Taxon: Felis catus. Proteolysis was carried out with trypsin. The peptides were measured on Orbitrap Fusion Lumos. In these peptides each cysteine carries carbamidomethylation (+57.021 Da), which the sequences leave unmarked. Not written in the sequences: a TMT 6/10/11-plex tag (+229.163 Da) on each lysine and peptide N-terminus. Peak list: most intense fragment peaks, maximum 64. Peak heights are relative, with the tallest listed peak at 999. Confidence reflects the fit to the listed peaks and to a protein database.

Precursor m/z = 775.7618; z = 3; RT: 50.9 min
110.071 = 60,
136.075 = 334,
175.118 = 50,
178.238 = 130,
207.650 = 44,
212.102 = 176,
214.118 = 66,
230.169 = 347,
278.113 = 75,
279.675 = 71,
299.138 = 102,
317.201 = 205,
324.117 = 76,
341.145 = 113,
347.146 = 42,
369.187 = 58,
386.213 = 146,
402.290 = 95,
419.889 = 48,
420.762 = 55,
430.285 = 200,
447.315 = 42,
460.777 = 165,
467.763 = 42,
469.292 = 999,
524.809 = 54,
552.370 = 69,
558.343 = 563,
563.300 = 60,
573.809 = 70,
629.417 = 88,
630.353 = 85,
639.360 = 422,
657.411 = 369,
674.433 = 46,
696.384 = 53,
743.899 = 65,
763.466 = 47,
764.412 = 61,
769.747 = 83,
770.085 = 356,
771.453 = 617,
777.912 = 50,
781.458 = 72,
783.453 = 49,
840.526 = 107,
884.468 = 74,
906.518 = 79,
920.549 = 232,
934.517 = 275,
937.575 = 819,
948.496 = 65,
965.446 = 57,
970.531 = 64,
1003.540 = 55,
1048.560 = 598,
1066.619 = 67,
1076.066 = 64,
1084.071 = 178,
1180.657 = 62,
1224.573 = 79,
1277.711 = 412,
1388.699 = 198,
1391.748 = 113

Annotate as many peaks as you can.
y1 +R 175.118
y3 +PN 386.213
y5 +PK 840.526
y5++ 420.762
y6 +P 937.575
y6++ 469.292
y7 +E 1066.619
y8 +N 1180.657
y9 +P 1277.711
y9++ 639.360
y10 +N 1391.748
y10++ 696.384
y11++ +Y 777.912
y13++ +VN 884.468
y14++ +Q 948.496
b1 +S 317.201
b2 +I 430.285
b3 +Q 558.343
b4 +V 657.411
b5 +N 771.453
b6 +Y 934.517
b7 +N 1048.560
b10 +PNE 1388.699
b13++ +PPK 970.531
y3-NH3 369.187
y6-NH3 920.549
y6-NH3++ 460.777
y7-H2O++ 524.809
y9-H2O++ 630.353
a2 402.290
a4 629.417
a6 906.518
precursor-NH3+++ 770.085
internal NP 212.102
internal VN 214.118
internal NY 278.113
internal PNE 341.145
internal PPK 552.370
internal PPKPN 763.466
immonium Y 136.075
whole tag 230.169

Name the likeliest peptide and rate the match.
SIQVNYNPNEPPKPNR
Chance of being right: 99%

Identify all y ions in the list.
y1, y3, y5, y6, y7, y8, y9, y10, y11, y13 and y14.